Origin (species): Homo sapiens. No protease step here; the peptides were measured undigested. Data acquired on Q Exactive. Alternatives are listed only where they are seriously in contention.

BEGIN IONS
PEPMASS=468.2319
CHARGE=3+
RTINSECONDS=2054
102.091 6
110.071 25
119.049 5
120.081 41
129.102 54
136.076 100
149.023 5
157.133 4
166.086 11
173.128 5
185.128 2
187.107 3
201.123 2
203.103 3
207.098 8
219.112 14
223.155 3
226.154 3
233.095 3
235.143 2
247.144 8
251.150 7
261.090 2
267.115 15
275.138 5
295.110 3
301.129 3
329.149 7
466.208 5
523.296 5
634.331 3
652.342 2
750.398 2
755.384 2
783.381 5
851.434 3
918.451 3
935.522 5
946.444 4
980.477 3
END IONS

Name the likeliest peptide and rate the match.
KYMEGSKLHYF
Est. probability: 99%

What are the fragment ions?
ion	m/z
imm(H)	110.07
imm(F)	120.08
imm(Y)	136.08
y1	166.09
b3-H2O++	203.10
internal LH-CO	223.16
internal ME-CO	233.10
internal LH	251.15
internal ME	261.09
internal YM-CO	267.12
b2-NH3	275.14
internal YM	295.11
internal HY	301.13
y2	329.15
y3	466.21
y7	851.43
y8	980.48

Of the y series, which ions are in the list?
y1, y2, y3, y7 and y8.